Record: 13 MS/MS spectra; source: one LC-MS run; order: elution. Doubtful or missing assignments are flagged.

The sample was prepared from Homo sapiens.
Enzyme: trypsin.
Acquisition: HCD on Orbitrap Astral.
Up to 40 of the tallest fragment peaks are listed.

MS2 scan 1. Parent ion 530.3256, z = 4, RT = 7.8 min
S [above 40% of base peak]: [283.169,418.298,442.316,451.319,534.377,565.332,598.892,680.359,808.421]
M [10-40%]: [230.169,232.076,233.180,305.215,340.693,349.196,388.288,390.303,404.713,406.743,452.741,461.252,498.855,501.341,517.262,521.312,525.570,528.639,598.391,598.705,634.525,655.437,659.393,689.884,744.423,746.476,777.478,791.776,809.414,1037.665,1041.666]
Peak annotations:
451.319 y1 +K(+304.21)
442.316 y2++ +K(+304.21)
498.855 y3++ +L
534.377 y4++ +A
598.892 y5++ +E
655.437 y6++ +L
418.298 b1 +(+304.21)-L
565.332 b2 +M(+15.99)
680.359 b3 +D
808.421 b4 +Q
744.423 b4-CH4SO
390.303 a1
525.570 precursor-H2O++++
746.476 int EALK(+304.21)
305.215 intact tag
Peptide call: (+304.21)-LM(+15.99)DQLEALK(+304.21)K(+304.21) at M+1 (0.99)
Calculated monoisotopic mass: 2116.2747 Da
Explained intensity: 60%
Protein: Vacuolar protein sorting-associated protein VTA1 homolog (VTA1, Q9NP79)
Taxon: Homo sapiens
Residues whose order the peaks leave open: none

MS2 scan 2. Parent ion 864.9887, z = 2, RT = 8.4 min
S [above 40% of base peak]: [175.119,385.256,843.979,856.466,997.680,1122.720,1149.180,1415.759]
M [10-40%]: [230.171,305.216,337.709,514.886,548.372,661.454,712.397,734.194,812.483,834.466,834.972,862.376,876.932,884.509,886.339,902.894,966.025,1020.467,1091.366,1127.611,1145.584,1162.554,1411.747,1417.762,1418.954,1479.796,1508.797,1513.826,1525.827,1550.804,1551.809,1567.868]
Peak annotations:
175.119 y1 +R
385.256 y3 +PI
712.397 b3 +(+304.21)-PYF
856.466 precursor-NH3++
305.216 intact tag
Peptide call: (+304.21)-PYFLEAYRPIR (0.45)

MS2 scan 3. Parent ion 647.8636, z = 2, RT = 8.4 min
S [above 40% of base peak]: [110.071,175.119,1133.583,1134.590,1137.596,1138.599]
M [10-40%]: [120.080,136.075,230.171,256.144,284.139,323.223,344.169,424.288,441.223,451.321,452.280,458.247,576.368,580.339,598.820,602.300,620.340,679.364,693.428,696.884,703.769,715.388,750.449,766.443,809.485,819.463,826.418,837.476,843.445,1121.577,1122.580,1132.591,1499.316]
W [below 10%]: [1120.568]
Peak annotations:
175.119 y1 +R
458.247 y3 +PW
602.300 y5 +GS
715.388 y6 +I
843.445 y7 +Q
452.280 b1 +(+304.21)-F
580.339 b2 +Q
693.428 b3 +I
750.449 b4 +G
837.476 b5 +S
344.169 y2-NH3
441.223 y3-NH3
826.418 y7-NH3
819.463 b5-H2O
424.288 a1
809.485 a5
120.080 immonium F
Peptide call: (+304.21)-FQIGSPWR (0.70) / (+304.21)-FQLGSPWR (0.30)
The I/L forms fit the peaks equally well.

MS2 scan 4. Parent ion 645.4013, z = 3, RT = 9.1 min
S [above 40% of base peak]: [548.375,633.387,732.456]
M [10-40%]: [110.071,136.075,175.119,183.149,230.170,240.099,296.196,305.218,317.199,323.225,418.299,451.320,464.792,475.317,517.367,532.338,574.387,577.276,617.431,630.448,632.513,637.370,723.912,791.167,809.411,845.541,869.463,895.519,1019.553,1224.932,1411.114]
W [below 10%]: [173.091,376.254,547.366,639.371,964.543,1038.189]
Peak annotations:
451.320 y1 +K(+304.21)
548.375 y2 +P
633.387 b3 +(+304.21)-SIQ
732.456 b4 +V
845.541 b5 +L
Peptide call: (+304.21)-SIQVLTAQQLPK(+304.21) (0.90)
Calculated monoisotopic mass: 1933.1857 Da
Explained intensity: 37%
Protein: 1-phosphatidylinositol 4,5-bisphosphate phosphodiesterase delta-3 (PLCD3, Q8N3E9)
Taxon: Homo sapiens
Cleavage: one end was not made by the enzyme
Residues whose order the peaks leave open: S1-Q3, T6-L10

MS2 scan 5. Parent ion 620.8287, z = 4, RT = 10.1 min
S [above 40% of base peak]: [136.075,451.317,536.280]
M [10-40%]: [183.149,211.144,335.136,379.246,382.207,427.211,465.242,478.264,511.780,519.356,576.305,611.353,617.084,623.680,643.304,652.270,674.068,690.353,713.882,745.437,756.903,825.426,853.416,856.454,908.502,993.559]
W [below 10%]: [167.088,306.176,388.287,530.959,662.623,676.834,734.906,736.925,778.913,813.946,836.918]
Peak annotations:
451.317 y1 +K(+304.21)
611.353 y2 +C(+57.02)
306.176 y2++
856.454 y5 +GST
813.946 y12++
465.242 b1 +(+304.21)-C(+57.02)
536.280 b2 +A
690.353 b4 +PG
853.416 b5 +Y
825.426 a5
183.149 int PL-CO
211.144 int PL
335.136 int YGN
382.207 int GNPL
652.270 int PGYYGN
136.075 immonium Y
Peptide call: (+304.21)-C(+57.02)APGYYGNPLLIGSTC(+57.02)K(+304.21) at M+1 (0.90)
Calculated monoisotopic mass: 2478.2896 Da
Explained intensity: 60%
Protein: Laminin subunit alpha-4 (LAMA4, Q16363)
Taxon: Homo sapiens
Residues whose order the peaks leave open: P3-G4, Y6-I12, G13-T15

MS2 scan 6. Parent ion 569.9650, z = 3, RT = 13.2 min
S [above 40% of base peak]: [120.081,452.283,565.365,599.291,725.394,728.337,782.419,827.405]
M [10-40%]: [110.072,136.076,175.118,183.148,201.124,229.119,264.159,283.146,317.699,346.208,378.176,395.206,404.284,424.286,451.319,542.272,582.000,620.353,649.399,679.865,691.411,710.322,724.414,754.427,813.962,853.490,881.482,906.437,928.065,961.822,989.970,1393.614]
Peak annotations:
175.118 y1 +R
395.206 y3 +YG
542.272 y4 +F
599.291 y5 +G
728.337 y6 +E
827.405 y7 +V
452.283 b1 +(+304.21)-F
565.365 b2 +L
725.394 b3 +C(+57.02)
782.419 b4 +G
881.482 b5 +V
378.176 y3-NH3
710.322 y6-H2O
424.286 a1
754.427 a4
853.490 a5
201.124 int VE-CO
229.119 int VE
120.081 immonium F
136.076 immonium Y
Peptide call: (+304.21)-FLC(+57.02)GVVEGFYGR (0.99)
Calculated monoisotopic mass: 1706.8775 Da
Explained intensity: 72%
Protein: Protein O-GlcNAcase (OGA, O60502)
Taxon: Homo sapiens
Residues whose order the peaks leave open: Y10-G11

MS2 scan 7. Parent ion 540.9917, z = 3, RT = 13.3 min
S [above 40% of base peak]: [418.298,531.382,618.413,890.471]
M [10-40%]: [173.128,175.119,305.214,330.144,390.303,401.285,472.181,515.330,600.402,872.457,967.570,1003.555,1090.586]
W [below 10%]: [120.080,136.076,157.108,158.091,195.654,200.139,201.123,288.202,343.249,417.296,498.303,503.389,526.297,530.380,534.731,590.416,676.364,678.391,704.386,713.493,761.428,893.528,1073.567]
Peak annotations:
175.119 y1 +R
288.202 y2 +L
401.285 y3 +L
515.330 y4 +N
678.391 y5 +Y
761.428 y6 +T(-18.01)
890.471 y7 +E
1003.555 y8 +L
1090.586 y9 +S
418.298 b1 +(+304.21)-I
531.382 b2 +I
618.413 b3 +S
157.108 y1-H2O
158.091 y1-NH3
498.303 y4-NH3
872.457 y7-H2O
1073.567 y9-NH3
600.402 b3-H2O
713.493 b4-H2O
390.303 a1
503.389 a2
590.416 a3
173.128 int IS-CO
201.123 int IS
136.076 immonium Y
305.214 intact tag
Peptide call: (+304.21)-IISLET(-18.01)YNLLR (0.85) / (+304.21)-IISLE(-18.01)TYNLLR (0.05)
Too few site-determining ions to place the modification firmly.
Calculated monoisotopic mass: 1619.9571 Da
Explained intensity: 84%
Protein: Plectin (PLEC, Q15149)
Taxon: Homo sapiens
Residues whose order the peaks leave open: none

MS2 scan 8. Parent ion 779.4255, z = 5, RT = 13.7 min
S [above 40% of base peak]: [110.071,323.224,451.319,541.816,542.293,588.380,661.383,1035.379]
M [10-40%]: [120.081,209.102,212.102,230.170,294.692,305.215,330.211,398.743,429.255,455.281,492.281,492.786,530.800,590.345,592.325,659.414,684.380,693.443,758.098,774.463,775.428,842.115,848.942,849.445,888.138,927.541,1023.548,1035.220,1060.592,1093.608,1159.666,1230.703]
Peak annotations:
590.345 b3 +(+304.21)-VAD
661.383 b4 +A
774.463 b5 +L
1060.592 b8 +TNA
1159.666 b9 +V
1230.703 b10 +A
684.380 b11++ +H
848.942 b14++ +VDD
110.071 immonium H
305.215 intact tag
849.445 b14++ iso1
Peptide call: (+304.21)-VADALTNAVAHVDDM(+15.99)PNALSALSDLHAHK(+304.21)LR at M+3 (0.80) / (+304.21)-VADALTNAVAHVDDMP(+15.99)NALSALSDLHAHK(+304.21)LR at M+3 (0.10)
Too few site-determining ions to place the modification firmly.
Protein: Hemoglobin subunit alpha (HBA1, P69905)
Taxon: Homo sapiens

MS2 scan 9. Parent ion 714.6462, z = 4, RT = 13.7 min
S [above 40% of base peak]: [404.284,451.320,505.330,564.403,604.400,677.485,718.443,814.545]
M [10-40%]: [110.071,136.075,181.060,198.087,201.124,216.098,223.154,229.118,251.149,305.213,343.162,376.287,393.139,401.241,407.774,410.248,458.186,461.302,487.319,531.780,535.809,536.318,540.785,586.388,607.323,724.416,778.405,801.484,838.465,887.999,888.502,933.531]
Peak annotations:
451.320 y1 +K(+304.21)
564.403 y2 +L
677.485 y3 +I
814.545 y4 +H
407.774 y4++
724.416 y9++
838.465 y11++ +DL
887.999 y12++ +V
404.284 b1 +(+304.21)-V
505.330 b2 +T
604.400 b3 +V
718.443 b4 +N
933.531 b6 +TN
487.319 b2-H2O
586.388 b3-H2O
801.484 b5-H2O
376.287 a1
198.087 int NT-H2O
201.124 int TV
216.098 int NT
223.154 int HI-CO
229.118 int DL
251.149 int HI
343.162 int DLN
393.139 int NDY
458.186 int DLND
110.071 immonium H
136.075 immonium Y
305.213 intact tag
888.502 y12++ iso1
Peptide call: (+304.21)-VTVNTNM(+15.99)VDLNDYLQHILK(+304.21) at M+1 (0.99)
Calculated monoisotopic mass: 2853.5556 Da
Explained intensity: 84%
Protein: Coatomer subunit beta (COPB1, P53618)
Taxon: Homo sapiens
Residues whose order the peaks leave open: T5-N6, D9-L10, N11-Q15

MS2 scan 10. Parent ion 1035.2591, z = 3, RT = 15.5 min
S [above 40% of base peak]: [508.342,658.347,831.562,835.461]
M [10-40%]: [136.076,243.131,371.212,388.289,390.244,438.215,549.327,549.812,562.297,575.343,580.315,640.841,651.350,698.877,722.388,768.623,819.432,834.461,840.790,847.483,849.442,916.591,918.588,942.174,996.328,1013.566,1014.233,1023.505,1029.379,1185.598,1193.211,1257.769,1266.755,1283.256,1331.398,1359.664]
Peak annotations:
508.342 y2 +GK(+304.21)
831.562 y5 +PII
918.588 y6 +S
575.343 b4
722.388 b5 +M(+15.99)
835.461 b6 +I
1257.769 y9-NH3
Peptide call: (+304.21)-GAAAM(+15.99)IPGPQ(+0.98)TVATEIRSLSPIIGK(+304.21) (0.65) / (+304.21)-GAAAM(+15.99)IPGPQTVATEIRSLSPIIGK(+304.21) at M+1 (0.15)
The 1 Da shift has two readings: isotope or deamidation.

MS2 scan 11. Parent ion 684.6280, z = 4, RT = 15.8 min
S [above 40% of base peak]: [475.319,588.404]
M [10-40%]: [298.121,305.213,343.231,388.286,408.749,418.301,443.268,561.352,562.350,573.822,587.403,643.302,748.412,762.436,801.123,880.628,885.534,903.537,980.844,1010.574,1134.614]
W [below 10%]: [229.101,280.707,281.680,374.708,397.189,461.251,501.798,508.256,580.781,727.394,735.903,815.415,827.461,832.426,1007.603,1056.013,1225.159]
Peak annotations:
562.350 y2 +E(-18.01)K(+304.21)
281.680 y2++
748.412 y4 +AD
374.708 y4++
1134.614 y8
418.301 b1 +(+304.21)-L
475.319 b2 +G
588.404 b3 +I
903.537 b6 +PMS
885.534 b6-H2O
229.101 int PM
305.213 intact tag
Peptide call: (+304.21)-LGIPMSVLMGANIASEVADE(-18.01)K(+304.21) (0.35)

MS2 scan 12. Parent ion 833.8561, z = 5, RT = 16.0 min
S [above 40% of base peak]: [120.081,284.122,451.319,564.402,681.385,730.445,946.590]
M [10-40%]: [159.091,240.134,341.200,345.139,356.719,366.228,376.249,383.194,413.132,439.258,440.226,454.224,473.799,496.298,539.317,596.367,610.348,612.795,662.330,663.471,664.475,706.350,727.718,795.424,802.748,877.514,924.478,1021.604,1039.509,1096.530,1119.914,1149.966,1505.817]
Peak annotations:
451.319 y1 +K(+304.21)
564.402 y2 +I
663.471 y3 +V
946.590 y6 +PAD
473.799 y6++
376.249 b1 +(+304.21)-A
610.348 b3 +SF
681.385 b4 +A
795.424 b5 +N
924.478 b6 +E
1039.509 b7 +D
1096.530 b8 +G
240.134 int PAA
284.122 int PAD
345.139 int SP(+15.99)GS
383.194 int PADV
539.317 int PAASLV
120.081 immonium F
664.475 y3 iso1
Peptide call: (+304.21)-ASFANEDGQVSP(+15.99)GSLLLAGAIAGMPAASLVTPADVIK(+304.21) at M+2 (0.55) / (+304.21)-ASFANEDGQVSPGSLLLAGAIAGM(+15.99)PAASLVTPADVIK(+304.21) at M+2 (0.30)
Too few site-determining ions to place the modification firmly.
Protein: Electrogenic aspartate/glutamate antiporter SLC25A13, mitochondrial (SLC25A13, Q9UJS0)
Taxon: Homo sapiens

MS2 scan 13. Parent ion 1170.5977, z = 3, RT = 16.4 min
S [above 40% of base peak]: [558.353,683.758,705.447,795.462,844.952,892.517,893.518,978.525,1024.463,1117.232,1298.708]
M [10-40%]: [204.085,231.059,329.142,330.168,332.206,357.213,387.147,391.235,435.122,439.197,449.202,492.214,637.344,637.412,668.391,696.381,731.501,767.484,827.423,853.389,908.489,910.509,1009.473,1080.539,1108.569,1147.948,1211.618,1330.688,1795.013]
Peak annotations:
795.462 y4
892.517 y5 +P
696.381 b3 +(+304.21)-EVY
827.423 b4 +M
1211.618 b8
1080.539 b7-H2O
668.391 a3
893.518 y5 iso1
Peptide call: (+304.21)-EVYMPSSIFQDDFVIPDISEPGTWK(+304.21) at M+1 (0.60)